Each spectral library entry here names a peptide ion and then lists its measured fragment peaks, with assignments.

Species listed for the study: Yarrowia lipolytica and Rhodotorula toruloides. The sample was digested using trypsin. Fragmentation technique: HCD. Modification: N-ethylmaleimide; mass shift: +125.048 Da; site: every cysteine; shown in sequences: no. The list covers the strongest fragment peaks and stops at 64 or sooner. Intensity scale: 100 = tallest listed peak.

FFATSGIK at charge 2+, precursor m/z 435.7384
1. 120.080,100.00 imm. F
2. 120.089,1.30
3. 129.102,2.02 y1-H2O
4. 130.086,1.80 y1-NH3
5. 147.112,4.34 y1
6. 191.117,1.69 int FA-CO
7. 219.113,1.50 int FA
8. 244.165,1.64
9. 260.196,2.05 y2
10. 267.149,65.82 a2
11. 295.144,13.00 b2
12. 299.134,2.79
13. 317.145,3.61 int ATSG
14. 317.217,3.23 y3
15. 331.197,1.97
16. 353.198,1.53 y7-H2O++
17. 362.205,1.88 y7++
18. 366.180,1.34 b3
19. 402.233,4.50
20. 404.250,6.95 y4
21. 412.218,1.67
22. 430.231,2.76
23. 505.297,13.21 y5
24. 549.304,1.39
25. 558.325,7.42 y6-H2O
26. 559.293,1.31
27. 576.334,95.36 y6
28. 672.388,1.30
29. 699.360,1.56
30. 705.393,1.41 y7-H2O
31. 723.402,38.01 y7
Estimated probability: 99%

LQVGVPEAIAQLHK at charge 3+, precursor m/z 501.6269
1. 110.071,1.42 imm. H
2. 129.102,4.46 y1-H2O
3. 131.117,12.76
4. 147.112,2.95 y1
5. 157.097,2.04 int VG
6. 197.128,1.12 int VP
7. 199.107,3.75 int PE-CO
8. 200.139,1.45 int QV-CO
9. 208.096,2.91
10. 211.144,2.19
11. 214.154,1.62 a2
12. 225.123,9.25 b2-NH3
13. 227.102,6.81 int PE
14. 228.134,1.21 int QV
15. 242.149,29.52 b2
16. 243.108,1.33
17. 256.165,2.99 int VGV
18. 266.161,1.77 y2-H2O
19. 284.171,4.24 y2
20. 298.139,4.90 int PEA
21. 298.679,1.43 y5++
22. 339.202,5.44
23. 341.218,2.77 b3
24. 355.221,1.91 y6++
25. 366.214,1.27
26. 367.198,2.77
27. 384.223,2.14 int QVGV
28. 390.739,1.96 y7++
29. 397.254,2.80 y3
30. 398.240,1.74 b4
31. 411.223,2.59 int PEAI
32. 423.832,1.14
33. 430.734,1.72
34. 450.244,1.02 int AQLH
35. 457.930,6.27
36. 480.280,1.30 b5-NH3
37. 482.261,1.28 int PEAIA
38. 485.777,2.29
39. 494.783,3.40 y9-H2O++
40. 495.953,1.24 precursor-NH3+++
41. 497.308,5.55 b5
42. 503.787,100.00 y9++
43. 525.314,3.64 y4
44. 529.256,4.16
45. 553.317,4.32 y10++
46. 581.832,7.68 y11++
47. 596.350,17.07 y5
48. 610.317,1.17 int PEAIAQ
49. 631.366,15.94 y12++
50. 672.816,1.17
51. 686.390,2.41 y13-H2O++
52. 686.884,5.15 y13-NH3++
53. 695.394,2.08 y13++
54. 709.434,9.08 y6
55. 723.403,3.41 b7
56. 780.470,12.95 y7
57. 794.438,2.58 b8
58. 860.459,2.29
59. 861.401,1.06
60. 878.467,1.16
61. 909.513,5.08 y8
62. 988.552,1.09 y9-H2O
63. 1006.564,34.11 y9
64. 1162.644,1.34
Estimated probability: 99%

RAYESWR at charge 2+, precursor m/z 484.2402
1. 110.070,6.92
2. 112.086,6.56 imm. R-NH3
3. 115.085,4.07
4. 116.070,2.68
5. 116.403,2.49
6. 121.056,4.53
7. 121.064,3.74
8. 130.064,5.17
9. 134.304,3.00
10. 136.074,3.65 imm. Y
11. 136.332,2.67
12. 147.113,3.17
13. 157.107,8.80 y1-H2O
14. 158.091,20.29 y1-NH3
15. 158.296,2.79
16. 159.090,17.21 imm. W
17. 169.096,2.92
18. 175.118,35.66 y1
19. 178.316,9.47
20. 178.332,3.50
21. 186.394,3.25
22. 219.086,4.20
23. 224.627,3.27
24. 274.118,4.10 int SW
25. 344.169,6.51 y2-NH3
26. 391.205,3.72 b3
27. 435.442,3.82
28. 440.167,6.55
29. 448.227,18.80 y3
30. 451.765,32.09
31. 454.715,15.50
32. 461.629,4.39
33. 462.178,15.37
34. 466.238,4.69
35. 469.239,5.28
36. 474.734,6.07
37. 475.238,22.53 precursor-H2O++
38. 475.727,100.00 precursor-NH3++
39. 520.251,17.45 b4
40. 567.274,5.94
41. 590.252,4.10 b5-NH3
42. 604.786,12.75
43. 607.282,24.12 b5
44. 740.335,14.04 y5
45. 765.366,18.52 a6
46. 793.362,24.33 b6
47. 811.373,30.69 y6
48. 821.353,4.36
49. 908.425,24.00
Estimated probability: 99%

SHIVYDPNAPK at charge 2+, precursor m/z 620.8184
1. 110.064,2.26
2. 110.071,14.81 imm. H
3. 111.280,2.16
4. 112.946,2.31
5. 129.102,9.97 y1-H2O
6. 147.112,2.81 y1
7. 166.061,3.04
8. 166.096,3.40
9. 175.119,2.53
10. 178.322,4.34
11. 194.760,2.06
12. 195.087,8.48
13. 197.103,9.84 a2
14. 208.072,10.29
15. 211.119,4.19
16. 212.101,2.86 int PN
17. 223.156,3.00 int HI-CO
18. 225.098,100.00 b2
19. 226.155,2.26 y2-H2O
20. 239.114,33.05
21. 242.149,3.23
22. 244.165,20.09 y2
23. 251.148,3.69 int HI
24. 283.140,4.65 int PNA
25. 315.204,4.50 y3
26. 328.038,2.34
27. 338.182,60.10 b3
28. 365.868,2.47
29. 378.214,2.43
30. 437.250,16.56 b4
31. 462.236,4.65
32. 484.744,2.93
33. 509.271,3.73 y5-NH3
34. 526.298,61.02 y5
35. 526.385,3.94
36. 540.782,2.52
37. 551.796,2.52
38. 561.231,4.21
39. 577.302,7.27 y10++
40. 594.288,5.77
41. 600.313,2.66 b5
42. 611.324,62.49
43. 611.818,10.10 precursor-H2O++
44. 612.303,8.90 precursor-NH3++
45. 624.789,2.78
46. 628.299,2.65
47. 641.326,8.01 y6
48. 660.298,5.73
49. 715.341,20.80 b6
50. 795.926,2.60
51. 804.389,33.22 y7
52. 805.425,3.40
53. 903.455,67.16 y8
54. 926.451,3.08
55. 969.493,3.53
56. 979.468,2.68 b9-H2O
57. 997.471,12.07 b9
58. 999.469,3.02
59. 1000.539,14.31
60. 1001.542,65.23
61. 1016.537,69.64 y9
62. 1083.508,4.14
63. 1102.604,4.42
64. 1112.553,6.36
Estimated probability: 99%